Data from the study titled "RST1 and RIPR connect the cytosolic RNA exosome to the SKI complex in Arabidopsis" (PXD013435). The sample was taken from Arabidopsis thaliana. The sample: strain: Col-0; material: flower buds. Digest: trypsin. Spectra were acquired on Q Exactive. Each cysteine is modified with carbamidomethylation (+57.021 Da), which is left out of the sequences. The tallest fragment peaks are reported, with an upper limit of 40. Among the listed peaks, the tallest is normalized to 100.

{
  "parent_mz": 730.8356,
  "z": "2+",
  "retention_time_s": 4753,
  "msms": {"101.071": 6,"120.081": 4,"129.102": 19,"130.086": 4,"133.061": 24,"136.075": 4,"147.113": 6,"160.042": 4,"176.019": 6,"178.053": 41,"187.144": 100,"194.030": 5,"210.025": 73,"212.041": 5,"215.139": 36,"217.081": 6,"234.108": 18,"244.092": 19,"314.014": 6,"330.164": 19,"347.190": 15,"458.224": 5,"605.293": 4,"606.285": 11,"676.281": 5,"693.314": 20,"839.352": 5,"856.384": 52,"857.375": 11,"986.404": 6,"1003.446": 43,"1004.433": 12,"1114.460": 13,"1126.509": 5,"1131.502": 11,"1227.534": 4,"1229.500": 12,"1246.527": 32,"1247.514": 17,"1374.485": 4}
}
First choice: TLDQFYSRDTTN (0.99)
Modified residues: none | Monoisotopic mass: 1459.6579 Da | Share of listed intensity explained: 64% | Order taken from the database: T1-L2, R8-D9
Peaks accounted for: 101.071 Imm-Q | 120.081 Imm-F | 133.061 y1 | 136.075 Imm-Y | 187.144 a2 | 215.139 b2 | 217.081 y2-17 | 234.108 y2 | 244.092 internal DQ | 330.164 b3 | 458.224 b4 | 605.293 b5 | 606.285 y5 | 676.281 y6-17 | 693.314 y6 | 839.352 y7-17 | 856.384 y7 | 1003.446 y8 | 1126.509 b9 | 1131.502 y9 | 1229.500 y10-17 | 1246.527 y10